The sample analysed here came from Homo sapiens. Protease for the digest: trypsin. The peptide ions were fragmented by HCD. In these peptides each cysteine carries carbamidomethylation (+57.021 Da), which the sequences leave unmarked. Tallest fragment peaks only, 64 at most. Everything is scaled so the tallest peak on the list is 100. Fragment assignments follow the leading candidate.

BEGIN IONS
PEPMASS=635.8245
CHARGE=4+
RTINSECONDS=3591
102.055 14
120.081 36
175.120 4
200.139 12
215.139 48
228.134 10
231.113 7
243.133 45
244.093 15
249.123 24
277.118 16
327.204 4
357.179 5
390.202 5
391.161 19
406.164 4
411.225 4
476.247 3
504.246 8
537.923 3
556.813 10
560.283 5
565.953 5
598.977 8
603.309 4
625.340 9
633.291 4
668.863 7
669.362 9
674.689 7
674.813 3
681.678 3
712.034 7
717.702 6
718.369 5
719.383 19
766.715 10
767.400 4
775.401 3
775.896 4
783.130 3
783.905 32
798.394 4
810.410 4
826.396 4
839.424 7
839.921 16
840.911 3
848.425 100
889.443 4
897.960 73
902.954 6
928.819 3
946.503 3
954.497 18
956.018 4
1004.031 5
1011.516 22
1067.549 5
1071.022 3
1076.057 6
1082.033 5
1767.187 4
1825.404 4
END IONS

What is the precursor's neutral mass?
2539.269 Da, the result of (m/z minus 1.00728) times 4.

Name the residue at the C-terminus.
R, that is, arginine.

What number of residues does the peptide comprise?
The peptide is 21 residues long.

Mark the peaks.
848.425  y14++
897.960  y15++
215.139  a2
243.133  b2
120.081  immonium F
783.905  y13++
249.123  int(TF)
1011.516  y17++
391.161  int(FEN)
719.383  y12++
954.497  y16++
277.118  int(EF)
839.921  y14-NH3++
244.093  int(EN)
102.055  immonium E
200.139  int(NL-CO)
766.715  y19+++
228.134  int(NL)
556.813  y9++
625.340  y10++
669.362  y11++ isotope
504.246  int(FENL)
598.977  y15+++
674.689  y17+++
668.863  y11++
231.113  int(TF-H2O)
839.424  y14-H2O++
1076.057  y18++
717.702  y18+++
1082.033  b18-NH3++
565.953  y14+++
390.202  b3
357.179  int(ENL)
1067.549  y18-NH3++
327.204  int(NLV)
889.443  y15-NH3++
775.896  y13-NH3++ isotope
406.164  int(EFE)
633.291  b5
175.120  y1
775.401  y13-NH3++

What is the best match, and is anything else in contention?
- LEFENLVEETSHFVRTTFVSR [99%]